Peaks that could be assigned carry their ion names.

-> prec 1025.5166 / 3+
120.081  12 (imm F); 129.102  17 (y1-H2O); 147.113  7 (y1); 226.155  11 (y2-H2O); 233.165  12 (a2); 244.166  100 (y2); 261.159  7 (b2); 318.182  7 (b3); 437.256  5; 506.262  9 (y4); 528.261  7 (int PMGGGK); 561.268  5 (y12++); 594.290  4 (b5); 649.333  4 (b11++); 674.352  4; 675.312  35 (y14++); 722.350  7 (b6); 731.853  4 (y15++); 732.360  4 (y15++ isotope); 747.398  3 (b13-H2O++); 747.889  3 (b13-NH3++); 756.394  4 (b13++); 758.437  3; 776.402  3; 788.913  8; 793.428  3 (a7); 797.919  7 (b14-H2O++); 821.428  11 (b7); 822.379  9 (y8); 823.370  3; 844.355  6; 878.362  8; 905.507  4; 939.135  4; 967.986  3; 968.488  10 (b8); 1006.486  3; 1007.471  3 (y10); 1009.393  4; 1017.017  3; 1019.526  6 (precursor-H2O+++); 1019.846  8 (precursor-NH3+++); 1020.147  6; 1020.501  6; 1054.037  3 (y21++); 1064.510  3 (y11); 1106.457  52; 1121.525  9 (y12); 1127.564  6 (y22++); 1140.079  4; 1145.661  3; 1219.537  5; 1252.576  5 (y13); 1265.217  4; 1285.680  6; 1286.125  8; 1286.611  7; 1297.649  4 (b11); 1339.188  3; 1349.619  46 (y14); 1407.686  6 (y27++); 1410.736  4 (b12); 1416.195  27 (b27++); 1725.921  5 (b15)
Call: FLGFEQVFKNSLTTLPMGGGKGGSDFDPK [0.99]
Calculated mass: 3073.5219 Da | Share of listed intensity explained: 72% | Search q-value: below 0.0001 | Observed mass: 3073.528 Da | Residues whose order the peaks leave open: F1-L2, F4-E5, K9-S11, G20-K21, G22-D25, F26-D27

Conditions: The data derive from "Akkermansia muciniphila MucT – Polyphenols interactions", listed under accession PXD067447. Organism: Akkermansia muciniphila ATCC BAA-835. Sample details: strain: MucT (ATCC BAA-835); material: cells; medium: basal medium; treatment: vehicle control; time: 12 h. Protease: trypsin. Acquisition: HCD on Orbitrap Exploris 480.